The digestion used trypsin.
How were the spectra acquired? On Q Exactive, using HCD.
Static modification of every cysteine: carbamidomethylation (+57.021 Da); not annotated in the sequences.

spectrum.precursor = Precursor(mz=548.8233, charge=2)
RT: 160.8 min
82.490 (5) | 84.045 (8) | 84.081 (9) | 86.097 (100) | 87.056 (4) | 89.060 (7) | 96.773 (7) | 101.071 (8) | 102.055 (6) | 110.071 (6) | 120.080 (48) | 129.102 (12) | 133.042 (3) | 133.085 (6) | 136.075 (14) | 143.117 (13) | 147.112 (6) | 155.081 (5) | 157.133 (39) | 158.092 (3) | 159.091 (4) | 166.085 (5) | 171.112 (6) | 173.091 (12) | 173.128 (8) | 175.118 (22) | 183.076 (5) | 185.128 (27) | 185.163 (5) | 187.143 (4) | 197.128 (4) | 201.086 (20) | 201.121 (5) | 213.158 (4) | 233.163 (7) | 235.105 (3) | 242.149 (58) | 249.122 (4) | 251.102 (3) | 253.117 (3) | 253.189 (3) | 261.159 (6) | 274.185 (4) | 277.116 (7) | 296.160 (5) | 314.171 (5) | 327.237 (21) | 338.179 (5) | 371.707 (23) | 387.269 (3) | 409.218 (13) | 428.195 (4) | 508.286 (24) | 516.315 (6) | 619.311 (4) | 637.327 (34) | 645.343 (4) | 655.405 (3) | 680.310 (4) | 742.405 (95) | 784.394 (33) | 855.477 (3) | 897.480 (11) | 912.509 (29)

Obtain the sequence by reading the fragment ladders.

The precursor sits at m/z 548.8233 with charge 2+, so the neutral mass is 1095.632 Da.

y ladder as read from the C-terminus, with water plus a proton (19.018) as the base:
y1 175.118: +156.100 = R
y2 274.185: +99.067 = V
y3 387.269: +113.084 = L/I
y4 516.315: +129.046 = E
y6 742.405: +226.090 = tentatively E + P, order unknown
y8 912.509: +170.104 = tentatively A + V, or G + L/I, order unknown
Between the last y ion and the whole peptide (MH+): 184.13 = tentatively A + L/I, order unknown

The b ions, taken from the N-terminus, build up from a proton (1.007):
b2 185.128: +184.121 = tentatively A + L/I, order unknown
b3 242.149: +57.021 = G

From b 242.149, y 742.405 and the neutral mass: 113.09 = L/I

Reading, N- to C-terminus: <184.121>GL<226.090>ELVR (unresolved stretches are given as masses). Read L as L or I.

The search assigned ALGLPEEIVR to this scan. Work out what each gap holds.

The gap of 184.121 is AL, calculated 184.121.
The gap of 226.090 is PE, calculated 226.095.
Whole peptide: calculated 1095.629 Da, measured 1095.632.

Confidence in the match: very high, 99%
Assigned peaks: {"84.045": "immonium E-H2O", "86.097": "immonium L/I", "102.055": "immonium E", "143.117": "int(LG-CO)", "157.133": "a2+", "158.092": "y1-NH3+", "171.112": "int(LG)", "175.118": "y1+", "185.128": "b2+", "185.163": "int(IV-CO)", "213.158": "int(IV)", "242.149": "b3+", "274.185": "y2+", "314.171": "y5-H2O++", "371.707": "y6++", "387.269": "y3+", "516.315": "y4+", "742.405": "y6+", "912.509": "y8+"}